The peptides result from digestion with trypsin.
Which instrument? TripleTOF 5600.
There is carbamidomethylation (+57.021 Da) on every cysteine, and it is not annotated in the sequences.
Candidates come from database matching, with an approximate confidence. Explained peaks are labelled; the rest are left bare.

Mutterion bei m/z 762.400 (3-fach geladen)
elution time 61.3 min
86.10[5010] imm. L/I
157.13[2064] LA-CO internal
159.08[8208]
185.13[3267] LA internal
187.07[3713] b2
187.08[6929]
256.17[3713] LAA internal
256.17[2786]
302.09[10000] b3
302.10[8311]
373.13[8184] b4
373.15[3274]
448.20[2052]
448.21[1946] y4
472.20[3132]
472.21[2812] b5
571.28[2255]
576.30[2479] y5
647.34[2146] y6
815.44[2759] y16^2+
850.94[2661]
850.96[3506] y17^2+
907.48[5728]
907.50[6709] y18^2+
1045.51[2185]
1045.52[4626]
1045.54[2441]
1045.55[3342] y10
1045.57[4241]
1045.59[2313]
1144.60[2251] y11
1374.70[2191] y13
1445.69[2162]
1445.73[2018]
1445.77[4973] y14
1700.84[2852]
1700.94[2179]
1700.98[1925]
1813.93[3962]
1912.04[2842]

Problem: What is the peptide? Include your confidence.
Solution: DADAVLAALAETVGEIVAKGDEK - 99%